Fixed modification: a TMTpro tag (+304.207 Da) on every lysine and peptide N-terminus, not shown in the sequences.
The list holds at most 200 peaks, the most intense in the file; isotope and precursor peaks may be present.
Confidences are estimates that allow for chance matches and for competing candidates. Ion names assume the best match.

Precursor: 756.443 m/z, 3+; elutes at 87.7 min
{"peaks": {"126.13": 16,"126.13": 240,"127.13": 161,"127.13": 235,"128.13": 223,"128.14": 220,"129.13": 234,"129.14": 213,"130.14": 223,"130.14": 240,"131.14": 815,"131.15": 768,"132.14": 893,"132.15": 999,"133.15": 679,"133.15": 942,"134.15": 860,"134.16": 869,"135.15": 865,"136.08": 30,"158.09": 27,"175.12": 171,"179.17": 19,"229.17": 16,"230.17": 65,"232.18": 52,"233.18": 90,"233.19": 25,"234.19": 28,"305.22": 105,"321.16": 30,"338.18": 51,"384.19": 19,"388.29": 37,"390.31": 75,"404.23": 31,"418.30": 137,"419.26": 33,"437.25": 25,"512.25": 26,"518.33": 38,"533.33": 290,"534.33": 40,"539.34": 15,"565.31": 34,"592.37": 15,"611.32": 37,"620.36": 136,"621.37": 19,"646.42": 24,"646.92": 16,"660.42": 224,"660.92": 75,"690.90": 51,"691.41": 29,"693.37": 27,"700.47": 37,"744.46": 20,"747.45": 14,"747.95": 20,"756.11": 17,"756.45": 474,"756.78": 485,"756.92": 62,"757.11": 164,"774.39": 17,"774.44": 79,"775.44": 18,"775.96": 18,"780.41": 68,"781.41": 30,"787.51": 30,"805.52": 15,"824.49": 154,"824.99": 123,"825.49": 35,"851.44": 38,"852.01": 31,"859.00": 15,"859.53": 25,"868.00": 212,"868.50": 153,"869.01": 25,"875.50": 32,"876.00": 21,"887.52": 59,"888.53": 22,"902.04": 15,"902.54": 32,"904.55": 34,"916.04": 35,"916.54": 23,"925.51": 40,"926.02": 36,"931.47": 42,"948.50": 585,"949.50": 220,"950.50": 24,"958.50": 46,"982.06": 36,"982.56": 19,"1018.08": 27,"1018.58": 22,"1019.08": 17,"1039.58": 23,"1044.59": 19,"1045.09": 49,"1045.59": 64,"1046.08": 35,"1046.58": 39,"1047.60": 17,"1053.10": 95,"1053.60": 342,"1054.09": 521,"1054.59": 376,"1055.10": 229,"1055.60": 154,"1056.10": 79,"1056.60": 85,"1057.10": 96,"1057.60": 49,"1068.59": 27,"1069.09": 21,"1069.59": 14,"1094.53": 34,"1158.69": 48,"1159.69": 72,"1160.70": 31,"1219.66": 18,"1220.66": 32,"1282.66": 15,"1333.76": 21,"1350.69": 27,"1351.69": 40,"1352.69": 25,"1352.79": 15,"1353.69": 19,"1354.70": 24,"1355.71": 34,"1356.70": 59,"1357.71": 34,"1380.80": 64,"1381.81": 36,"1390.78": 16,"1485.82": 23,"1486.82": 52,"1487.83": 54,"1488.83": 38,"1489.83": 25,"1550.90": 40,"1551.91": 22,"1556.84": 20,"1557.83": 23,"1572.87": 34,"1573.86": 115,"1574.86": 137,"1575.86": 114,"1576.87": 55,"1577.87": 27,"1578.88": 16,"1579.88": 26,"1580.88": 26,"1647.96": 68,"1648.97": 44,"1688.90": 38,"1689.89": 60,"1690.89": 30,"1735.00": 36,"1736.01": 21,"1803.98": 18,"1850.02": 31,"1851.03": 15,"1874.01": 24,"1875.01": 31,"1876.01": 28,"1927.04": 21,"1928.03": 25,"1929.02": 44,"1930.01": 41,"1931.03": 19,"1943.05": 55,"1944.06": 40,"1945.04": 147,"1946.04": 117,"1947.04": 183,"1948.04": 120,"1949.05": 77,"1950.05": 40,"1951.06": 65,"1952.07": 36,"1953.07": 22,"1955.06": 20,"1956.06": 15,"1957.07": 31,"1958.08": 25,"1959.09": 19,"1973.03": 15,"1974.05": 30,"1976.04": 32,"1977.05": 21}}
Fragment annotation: 132.15 (reporter ion), 133.15 (reporter ion), 132.14 (reporter ion), 134.16 (reporter ion), 135.15 (reporter ion), 134.15 (reporter ion), 131.14 (reporter ion), 131.15 (reporter ion), 133.15 (reporter ion), 948.50 (y(8)), 756.78 (p³⁺ iso1), 756.45 (p³⁺), 533.33 (b(2)), 130.14 (reporter ion), 126.13 (reporter ion), 127.13 (reporter ion), 129.13 (reporter ion), 660.42 (b(7)²⁺), 130.14 (reporter ion), 128.13 (reporter ion), 128.14 (reporter ion), 949.50 (y(8) iso1), 129.14 (reporter ion), 868.00 (y(13)²⁺), 175.12 (y(1)), 757.11 (p³⁺ iso2), 127.13 (reporter ion), 824.49 (y(12)²⁺), 868.50 (y(13)²⁺ iso1), 418.30 (b(1)), 620.36 (b(3)), 824.99 (y(12)²⁺ iso1), 305.22 (cleaved tag), 774.44 (b(5)), 660.92 (b(7)²⁺ iso1), 390.31 (a(1)), 1647.96 (y(12)), 780.41 (y(6)), 1380.80 (y(9)), 887.52 (b(6)), 338.18 (y(2)), 690.90 (y(9)²⁺), 1648.97 (y(12) iso1), 931.47 (y(8)-NH3), 1550.90 (y(11)), 534.33 (b(2) iso1), 925.51 (y(14)²⁺), 851.44 (y(7)), 700.47 (PGLK internal), 611.32 (PASQQV internal), 926.02 (y(14)²⁺ iso1), 1735.00 (y(13)), 1381.81 (y(9) iso1), 916.04 (b(12)²⁺), 825.49 (y(12)²⁺ iso2), 565.31 (y(4)), 852.01 (b(11)²⁺), 1850.02 (y(14)), 781.41 (y(6) iso1), 136.08 (imm(Y)), 321.16 (y(2)-NH3), 691.41 (y(9)²⁺ iso1), 158.09 (y(1)-NH3), 693.37 (y(5)), 512.25 (PASQQ internal), 859.53 (a(6)), 869.01 (y(13)²⁺ iso2), 437.25 (y(3)), 950.50 (y(8) iso2), 916.54 (b(12)²⁺ iso1), 1551.91 (y(11) iso1), 888.53 (b(6) iso1), 1736.01 (y(13) iso1), 747.95 (y(10)²⁺ iso1), 744.46 (b(9)²⁺), 384.19 (PASQ internal), 621.37 (b(3) iso1), 775.44 (b(5) iso1), 775.96 (y(11)²⁺), 126.13 (reporter ion), 592.37 (a(3)), 859.00 (y(13)-H2O²⁺), 1851.03 (y(14) iso1), 747.45 (y(10)²⁺)
Proposed peptides:
  IDSPGLKPASQQVYR	99%
PTMs: only the fixed ones
Elemental formula: C89[13C]14H169N23[15N]4O29
Monoisotopic mass: 2266.2931 Da
Cleavages seen: 14 of 14
Measured neutral mass: 2266.307 Da

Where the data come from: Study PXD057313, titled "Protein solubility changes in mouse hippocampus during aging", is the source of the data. The sample was obtained from Mus musculus. Protein cleavage by trypsin. Measured on Orbitrap Exploris 480 (HCD).